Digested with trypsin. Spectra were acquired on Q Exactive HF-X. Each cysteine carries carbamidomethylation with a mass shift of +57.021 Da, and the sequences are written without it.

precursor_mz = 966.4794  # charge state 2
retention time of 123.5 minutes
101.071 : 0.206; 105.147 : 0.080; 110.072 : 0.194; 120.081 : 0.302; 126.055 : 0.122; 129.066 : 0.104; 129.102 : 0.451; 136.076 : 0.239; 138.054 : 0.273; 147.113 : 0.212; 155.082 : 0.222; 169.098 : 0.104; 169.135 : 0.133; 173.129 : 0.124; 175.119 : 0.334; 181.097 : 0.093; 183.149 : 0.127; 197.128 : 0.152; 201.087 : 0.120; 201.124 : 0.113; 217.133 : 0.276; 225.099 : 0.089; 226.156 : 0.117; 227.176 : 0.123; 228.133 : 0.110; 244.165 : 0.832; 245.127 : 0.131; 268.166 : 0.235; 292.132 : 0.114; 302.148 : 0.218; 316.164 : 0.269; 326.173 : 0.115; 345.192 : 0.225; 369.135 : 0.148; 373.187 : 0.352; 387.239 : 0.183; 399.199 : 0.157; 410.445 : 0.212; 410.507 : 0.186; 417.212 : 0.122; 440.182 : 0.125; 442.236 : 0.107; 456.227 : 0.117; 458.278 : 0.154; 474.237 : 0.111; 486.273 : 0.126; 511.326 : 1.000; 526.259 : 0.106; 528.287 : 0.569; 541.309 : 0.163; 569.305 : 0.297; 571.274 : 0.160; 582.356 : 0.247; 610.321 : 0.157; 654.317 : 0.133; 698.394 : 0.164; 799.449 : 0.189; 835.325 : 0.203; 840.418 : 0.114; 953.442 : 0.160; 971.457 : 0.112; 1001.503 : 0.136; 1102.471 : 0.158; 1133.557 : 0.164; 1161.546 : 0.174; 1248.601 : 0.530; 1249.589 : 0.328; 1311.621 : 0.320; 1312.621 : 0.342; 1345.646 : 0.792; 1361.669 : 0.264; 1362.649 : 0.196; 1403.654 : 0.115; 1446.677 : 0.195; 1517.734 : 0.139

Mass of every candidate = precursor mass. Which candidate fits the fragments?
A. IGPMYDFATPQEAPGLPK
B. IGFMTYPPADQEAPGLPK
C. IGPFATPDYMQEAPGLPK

IGPFATPDYMQEAPGLPK, labeled C. Count the b and y ions that match: 6 for A, 5 for B and 11 for C.

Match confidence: 99%
Peaks accounted for:
101.071	imm Q
120.081	imm F
129.102	y1-H2O
136.076	imm Y
147.113	y1
226.156	y2-H2O
244.165	y2
268.166	b3
302.148	internal GPF
316.164	internal PFA
373.187	internal GPFA
417.212	internal PFAT
458.278	a5
486.273	b5
511.326	y5
569.305	b6-H2O
582.356	y6
1133.557	y10
1248.601	y11
1345.646	y12
1403.654	b13-H2O
1446.677	y13
1517.734	y14